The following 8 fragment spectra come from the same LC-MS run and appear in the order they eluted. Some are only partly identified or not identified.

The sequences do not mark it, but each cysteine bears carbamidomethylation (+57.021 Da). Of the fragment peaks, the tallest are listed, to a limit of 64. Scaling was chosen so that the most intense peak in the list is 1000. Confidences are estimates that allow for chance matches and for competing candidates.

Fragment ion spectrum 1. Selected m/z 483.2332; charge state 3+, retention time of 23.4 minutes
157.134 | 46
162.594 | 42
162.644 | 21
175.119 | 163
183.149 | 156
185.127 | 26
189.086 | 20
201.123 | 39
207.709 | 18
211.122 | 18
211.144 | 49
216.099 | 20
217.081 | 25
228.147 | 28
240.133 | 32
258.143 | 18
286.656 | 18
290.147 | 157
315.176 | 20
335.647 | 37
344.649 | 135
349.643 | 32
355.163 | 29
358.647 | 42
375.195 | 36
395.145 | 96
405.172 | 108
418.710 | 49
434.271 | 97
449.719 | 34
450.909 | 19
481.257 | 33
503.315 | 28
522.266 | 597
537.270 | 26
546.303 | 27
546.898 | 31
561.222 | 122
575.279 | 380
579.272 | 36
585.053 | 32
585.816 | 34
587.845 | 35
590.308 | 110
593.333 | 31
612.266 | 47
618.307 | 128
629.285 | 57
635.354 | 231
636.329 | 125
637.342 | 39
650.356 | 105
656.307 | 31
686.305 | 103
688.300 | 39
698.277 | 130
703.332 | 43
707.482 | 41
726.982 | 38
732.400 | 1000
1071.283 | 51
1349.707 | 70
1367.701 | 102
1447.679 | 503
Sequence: ARS[+79.9663]PSHPLFAER - probable / ARSPS[+79.9663]HPLFAER - unlikely
The doubt is over which residue is modified.
Assigned peaks, assuming the first:
| m/z | ion |
|---|---|
| 175.119 | y1 |
| 183.149 | int PL-CO |
| 211.122 | b2-NH3 |
| 211.144 | int PL |
| 228.147 | b2 |
| 349.643 | b6-H2O(2+) |
| 358.647 | b6(2+) |
| 375.195 | y3 |
| 395.145 | b3 |
| 481.257 | b5-H3PO4 |
| 522.266 | y4 |
| 561.222 | b5-H2O |
| 618.307 | b6-H3PO4 |
| 635.354 | y5 |
| 698.277 | b6-H2O |
| 732.400 | y6 |
| 1447.679 | precursor |

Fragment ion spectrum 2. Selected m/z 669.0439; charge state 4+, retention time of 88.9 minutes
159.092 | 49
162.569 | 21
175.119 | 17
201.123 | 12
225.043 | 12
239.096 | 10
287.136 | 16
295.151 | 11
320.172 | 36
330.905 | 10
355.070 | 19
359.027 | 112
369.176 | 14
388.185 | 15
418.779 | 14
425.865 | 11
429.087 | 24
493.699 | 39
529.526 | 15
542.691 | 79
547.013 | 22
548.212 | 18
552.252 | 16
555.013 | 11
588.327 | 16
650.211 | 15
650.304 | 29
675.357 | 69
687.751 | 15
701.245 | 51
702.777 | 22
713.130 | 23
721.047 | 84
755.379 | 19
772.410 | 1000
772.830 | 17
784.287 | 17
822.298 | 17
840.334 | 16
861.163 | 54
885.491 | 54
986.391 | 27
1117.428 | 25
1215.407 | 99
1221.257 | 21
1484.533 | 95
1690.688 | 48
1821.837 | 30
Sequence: RYS[+79.9663]HDETDMWTTGQIPSYLHR - likely / RYSHDET[+79.9663]DMWTTGQIPSYLHR - unlikely
The doubt is over which residue is modified.
Assigned peaks, assuming the first:
| m/z | ion |
|---|---|
| 159.092 | imm(W) |
| 175.119 | y1 |
| 287.136 | int TGQ |
| 295.151 | y2-NH3 |
| 320.172 | b2 |
| 388.185 | int TTGQ |
| 493.699 | b8-H3PO4(2+) |
| 542.691 | b8(2+) |
| 588.327 | y4 |
| 675.357 | y5 |
| 701.245 | b10(2+) |
| 702.777 | b11-H3PO4(2+) |
| 755.379 | y6-NH3 |
| 772.410 | y6 |
| 822.298 | b13-NH3(2+) |
| 885.491 | y7 |
| 986.391 | b8-H3PO4 |
| 1117.428 | b9-H3PO4 |
| 1215.407 | b9 |
| 1484.533 | b11-H2O |
| 1690.688 | b14-H3PO4 |

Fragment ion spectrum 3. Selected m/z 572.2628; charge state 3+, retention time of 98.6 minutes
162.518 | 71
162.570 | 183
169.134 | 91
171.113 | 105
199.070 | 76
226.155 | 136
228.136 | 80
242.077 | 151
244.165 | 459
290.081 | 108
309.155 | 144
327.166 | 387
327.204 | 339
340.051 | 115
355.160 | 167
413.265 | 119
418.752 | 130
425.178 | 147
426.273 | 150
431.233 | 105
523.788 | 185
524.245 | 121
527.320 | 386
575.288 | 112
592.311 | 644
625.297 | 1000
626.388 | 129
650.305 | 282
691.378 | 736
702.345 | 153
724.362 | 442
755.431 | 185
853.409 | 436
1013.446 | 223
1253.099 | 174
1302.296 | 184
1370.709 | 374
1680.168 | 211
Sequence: GLYDGPVCEVTVT[+79.9663]PK - confident
Assigned peaks:
| m/z | ion |
|---|---|
| 171.113 | b2 |
| 226.155 | y2-H2O |
| 244.165 | y2 |
| 290.081 | int CE |
| 327.204 | y3-H3PO4 |
| 425.178 | y3 |
| 426.273 | y4-H3PO4 |
| 524.245 | y4 |
| 527.320 | y5-H3PO4 |
| 625.297 | y5 |
| 626.388 | y6-H3PO4 |
| 702.345 | b7 |
| 724.362 | y6 |
| 755.431 | y7-H3PO4 |
| 853.409 | y7 |
| 1013.446 | y8 |

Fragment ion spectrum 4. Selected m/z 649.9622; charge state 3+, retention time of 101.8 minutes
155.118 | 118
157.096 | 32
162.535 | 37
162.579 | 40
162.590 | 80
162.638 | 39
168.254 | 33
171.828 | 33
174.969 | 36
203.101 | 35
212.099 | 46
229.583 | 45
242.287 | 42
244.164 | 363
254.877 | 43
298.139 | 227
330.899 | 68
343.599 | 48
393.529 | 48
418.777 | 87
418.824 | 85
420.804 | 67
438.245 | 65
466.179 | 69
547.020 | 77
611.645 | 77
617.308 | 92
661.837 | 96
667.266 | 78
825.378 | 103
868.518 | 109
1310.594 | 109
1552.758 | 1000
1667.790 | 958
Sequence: S[+79.9663]LDTEEAVRDTFPYPK - probable
Assigned peaks:
| m/z | ion |
|---|---|
| 244.164 | y2 |
| 298.139 | b3-H3PO4 |
| 617.308 | precursor-H3PO4(3+) |
| 661.837 | y11(2+) |
| 825.378 | y14-H2O(2+) |
| 1552.758 | y13 |
| 1667.790 | y14 |

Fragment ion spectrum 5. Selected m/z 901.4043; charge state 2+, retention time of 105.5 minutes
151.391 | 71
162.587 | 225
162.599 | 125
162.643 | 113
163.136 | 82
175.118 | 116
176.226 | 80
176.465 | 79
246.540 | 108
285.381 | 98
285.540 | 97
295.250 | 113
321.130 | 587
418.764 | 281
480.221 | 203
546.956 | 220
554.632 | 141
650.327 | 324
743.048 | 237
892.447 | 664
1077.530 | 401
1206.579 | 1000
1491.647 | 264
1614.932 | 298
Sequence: IT[+79.9663]DSVEGQGLLESSMR - possible / ITDS[+79.9663]VEGQGLLESSMR - possible
The doubt is over which residue is modified.
Assigned peaks, assuming the first:
| m/z | ion |
|---|---|
| 175.118 | y1 |
| 480.221 | y4 |
| 892.447 | y8 |
| 1077.530 | y10 |
| 1206.579 | y11 |

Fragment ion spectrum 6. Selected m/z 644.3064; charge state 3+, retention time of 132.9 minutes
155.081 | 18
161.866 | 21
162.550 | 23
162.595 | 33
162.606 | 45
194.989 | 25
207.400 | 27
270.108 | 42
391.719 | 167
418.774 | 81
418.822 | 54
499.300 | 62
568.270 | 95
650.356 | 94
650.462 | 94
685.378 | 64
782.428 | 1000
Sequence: SGSVS[+79.9663]PAPGDTLPWNLPR - possible / S[+79.9663]GSVSPAPGDTLPWNLPR - unlikely / SGS[+79.9663]VSPAPGDTLPWNLPR - unlikely
The doubt is over which residue is modified.
Assigned peaks, assuming the first:
| m/z | ion |
|---|---|
| 155.081 | int PG |
| 270.108 | int PGD |
| 391.719 | y6(2+) |
| 499.300 | y4 |
| 568.270 | b7-H3PO4 |
| 685.378 | y5 |
| 782.428 | y6 |

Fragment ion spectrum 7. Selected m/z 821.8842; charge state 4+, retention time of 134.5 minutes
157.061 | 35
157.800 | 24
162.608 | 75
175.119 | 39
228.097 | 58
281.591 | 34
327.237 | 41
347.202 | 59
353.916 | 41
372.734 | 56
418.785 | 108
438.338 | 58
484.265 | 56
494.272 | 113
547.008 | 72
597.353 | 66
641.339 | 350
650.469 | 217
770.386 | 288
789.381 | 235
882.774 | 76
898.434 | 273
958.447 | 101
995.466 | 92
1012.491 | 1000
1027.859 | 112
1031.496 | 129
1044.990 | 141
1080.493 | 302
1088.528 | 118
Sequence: SS[+79.9663]APAPRLSYDKVDFSSAEAINQEFFATR - unlikely / S[+79.9663]SAPAPRLSYDKVDFSSAEAINQEFFATR - unlikely / SSAPAPRLSYDKVDFS[+79.9663]SAEAINQEFFATR - unlikely / SSAPAPRLS[+79.9663]YDKVDFSSAEAINQEFFATR - unlikely
The doubt is over which residue is modified.
Assigned peaks, assuming the first:
| m/z | ion |
|---|---|
| 157.061 | b2-H3PO4 |
| 175.119 | y1 |
| 228.097 | b3-H3PO4 |
| 347.202 | y3 |
| 494.272 | y4 |
| 641.339 | y5 |
| 770.386 | y6 |
| 898.434 | y7 |
| 995.466 | y8-NH3 |
| 1012.491 | y8 |
| 1031.496 | b20-H3PO4(2+) |
| 1080.493 | b20(2+) |

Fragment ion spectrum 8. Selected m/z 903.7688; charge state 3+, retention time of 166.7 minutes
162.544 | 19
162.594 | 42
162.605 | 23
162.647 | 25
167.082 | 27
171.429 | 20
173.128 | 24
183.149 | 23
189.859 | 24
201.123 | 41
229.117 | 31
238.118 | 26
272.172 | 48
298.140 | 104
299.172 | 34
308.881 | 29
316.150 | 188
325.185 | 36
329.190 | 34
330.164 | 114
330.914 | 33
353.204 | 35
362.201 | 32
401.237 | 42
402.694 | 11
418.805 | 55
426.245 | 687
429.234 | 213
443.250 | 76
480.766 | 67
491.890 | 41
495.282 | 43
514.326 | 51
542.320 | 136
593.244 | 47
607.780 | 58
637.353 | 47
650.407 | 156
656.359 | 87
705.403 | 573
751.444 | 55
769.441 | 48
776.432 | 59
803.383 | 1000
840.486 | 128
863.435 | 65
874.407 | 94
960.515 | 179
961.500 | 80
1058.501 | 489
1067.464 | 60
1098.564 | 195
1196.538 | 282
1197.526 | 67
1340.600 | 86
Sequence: VTDLLGGLALTQAGSSS[+79.9663]PSAPLS[+79.9663]PGPR - likely / VTDLLGGLALTQAGS[+79.9663]SSPSAPLS[+79.9663]PGPR - unlikely / VTDLLGGLALTQAGSS[+79.9663]SPSAPLS[+79.9663]PGPR - unlikely / VTDLLGGLALT[+79.9663]QAGSSSPSAPLS[+79.9663]PGPR - unlikely
The doubt is over which residue is modified.
Assigned peaks, assuming the first:
| m/z | ion |
|---|---|
| 173.128 | a2 |
| 201.123 | b2 |
| 229.117 | int DL |
| 272.172 | y2 |
| 298.140 | b3-H2O |
| 299.172 | int GGLA |
| 316.150 | b3 |
| 329.190 | y3 |
| 330.164 | int TDL |
| 353.204 | y7-H3PO4(2+) |
| 401.237 | a4 |
| 426.245 | y4 |
| 429.234 | b4 |
| 443.250 | int TDLL |
| 480.766 | y10-H3PO4(2+) |
| 514.326 | a5 |
| 542.320 | b5 |
| 593.244 | y5 |
| 607.780 | y12-H3PO4(2+) |
| 656.359 | b7 |
| 705.403 | y7-H3PO4 |
| 769.441 | b8 |
| 776.432 | y8-H3PO4 |
| 803.383 | y7 |
| 840.486 | b9 |
| 874.407 | y8 |
| 960.515 | y10-H3PO4 |
| 1058.501 | y10 |

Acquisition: The sample was sourced from Carassius carassius. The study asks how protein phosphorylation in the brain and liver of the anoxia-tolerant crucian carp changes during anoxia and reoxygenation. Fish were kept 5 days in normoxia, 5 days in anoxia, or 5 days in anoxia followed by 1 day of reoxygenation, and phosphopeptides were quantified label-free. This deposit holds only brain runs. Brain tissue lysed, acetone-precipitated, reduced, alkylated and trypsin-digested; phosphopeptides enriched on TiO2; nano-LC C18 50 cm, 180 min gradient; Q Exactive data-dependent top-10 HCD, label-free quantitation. Enzymatic digestion was performed using trypsin. Spectra from Q Exactive.